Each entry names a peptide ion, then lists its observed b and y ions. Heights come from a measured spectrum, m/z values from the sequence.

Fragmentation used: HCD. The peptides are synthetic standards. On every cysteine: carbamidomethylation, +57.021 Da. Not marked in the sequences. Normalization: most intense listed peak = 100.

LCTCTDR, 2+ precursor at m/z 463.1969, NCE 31
• 175.119  26 [y1]
• 274.122  13 [b2]
• 276.116  2 [y4 2+]
• 290.146  3 [y2]
• 326.640  2 [y5 2+]
• 391.194  13 [y3]
• 406.655  17 [y6 2+]
• 535.200  2 [b4]
• 551.224  28 [y4]
• 652.272  100 [y5]
• 812.303  40 [y6]

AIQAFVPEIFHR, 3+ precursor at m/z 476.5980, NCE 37
• 175.119  25 [y1]
• 185.128  13 [b2]
• 230.127  2 [y3 2+]
• 286.669  1 [y4 2+]
• 312.178  11 [y2]
• 313.187  11 [b3]
• 384.224  4 [b4]
• 399.716  34 [y6 2+]
• 449.251  2 [y7 2+]
• 459.246  29 [y3]
• 531.293  1 [b5]
• 572.330  40 [y4]
• 701.373  24 [y5]
• 798.426  100 [y6]
• 897.494  9 [y7]
• 1044.562  11 [y8]
• 1115.600  1 [y9]
• 1116.609  1 [b10]

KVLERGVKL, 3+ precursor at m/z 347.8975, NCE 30
• 132.102  66 [y1]
• 228.171  9 [b2]
• 260.197  34 [y2]
• 313.703  12 [b5 2+]
• 351.219  31 [y6 2+]
• 391.748  16 [b7 2+]
• 407.761  84 [y7 2+]
• 455.795  6 [b8 2+]
• 457.295  75 [y8 2+]
• 626.398  53 [b5]
• 683.420  100 [b6]
• 701.430  97 [y6]
• 782.488  62 [b7]
• 814.515  41 [y7]

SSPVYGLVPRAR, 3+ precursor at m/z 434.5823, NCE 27
• 175.071  10 [b2]
• 175.119  2 [y1]
• 384.746  12 [y7 2+]
• 466.277  100 [y8 2+]
• 499.310  3 [y4]
• 515.811  40 [y9 2+]
• 564.338  86 [y10 2+]
• 607.854  1 [y11 2+]
• 768.484  2 [y7]
• 931.547  2 [y8]

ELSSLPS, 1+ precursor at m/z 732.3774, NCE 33
• 203.103  100 [y2]
• 243.134  41 [b2]
• 316.187  9 [y3]
• 330.166  14 [b3]
• 417.198  28 [b4]
• 530.282  6 [b5]

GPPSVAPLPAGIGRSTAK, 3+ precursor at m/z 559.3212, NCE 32
• 147.113  2 [y1]
• 155.081  39 [b2]
• 252.134  5 [b3]
• 339.166  3 [b4]
• 438.235  4 [b5]
• 479.277  47 [y10 2+]
• 509.272  5 [b6]
• 535.819  4 [y11 2+]
• 584.346  37 [y12 2+]
• 619.352  6 [y6]
• 619.864  36 [y13 2+]
• 669.399  7 [y14 2+]
• 712.915  18 [y15 2+]
• 732.436  2 [y7]
• 761.441  100 [y16 2+]
• 789.458  8 [y8]
• 860.495  5 [y9]
• 957.548  49 [y10]
• 1070.632  4 [y11]
• 1167.684  40 [y12]
• 1238.722  5 [y13]

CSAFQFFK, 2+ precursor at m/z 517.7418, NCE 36
• 147.113  74 [y1]
• 248.070  45 [b2]
• 294.181  95 [y2]
• 319.107  52 [b3]
• 358.692  5 [y5 2+]
• 441.250  100 [y3]
• 466.175  10 [b4]
• 569.308  35 [y4]
• 594.234  6 [b5]
• 716.377  72 [y5]
• 787.414  75 [y6]
• 874.446  47 [y7]